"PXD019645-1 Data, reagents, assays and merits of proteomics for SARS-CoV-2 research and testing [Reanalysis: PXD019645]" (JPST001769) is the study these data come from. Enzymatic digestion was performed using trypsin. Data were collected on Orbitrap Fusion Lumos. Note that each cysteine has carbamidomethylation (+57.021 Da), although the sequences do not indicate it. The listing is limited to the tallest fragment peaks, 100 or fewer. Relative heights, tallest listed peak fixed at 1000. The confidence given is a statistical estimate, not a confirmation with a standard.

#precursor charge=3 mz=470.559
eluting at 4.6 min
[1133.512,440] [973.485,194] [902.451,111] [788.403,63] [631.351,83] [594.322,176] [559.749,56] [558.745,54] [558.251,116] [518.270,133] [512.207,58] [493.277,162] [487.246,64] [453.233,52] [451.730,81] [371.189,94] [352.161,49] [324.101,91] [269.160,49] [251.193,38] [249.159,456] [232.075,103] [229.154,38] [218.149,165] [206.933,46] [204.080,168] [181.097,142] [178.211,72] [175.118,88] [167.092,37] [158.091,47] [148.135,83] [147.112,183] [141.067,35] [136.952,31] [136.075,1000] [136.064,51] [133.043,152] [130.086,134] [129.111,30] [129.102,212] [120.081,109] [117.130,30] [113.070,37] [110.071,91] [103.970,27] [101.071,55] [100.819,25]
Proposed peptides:
1) LYCANGHTFQAK (99%)
Explained intensity: 75%
Cleavages seen: 8 of 11
Peak identities: 136.08 (Y immonium); 249.16 (a2); 1133.51 (y10); 129.10 (y1-18); 973.49 (y9); 147.11 (y1); 594.32 (y5); 204.08 (CA-28 internal); 218.15 (y2); 493.28 (y4); 133.04 (C(cam) immonium); 130.09 (y1-17); 558.25 (y10-18(2+)); 902.45 (y8); 120.08 (F immonium); 232.08 (CA internal); 324.10 (YC internal); 110.07 (H immonium); 451.73 (y8(2+)); 487.25 (y9(2+)); 788.40 (y7); 101.07 (Q immonium); 558.75 (y10-17(2+))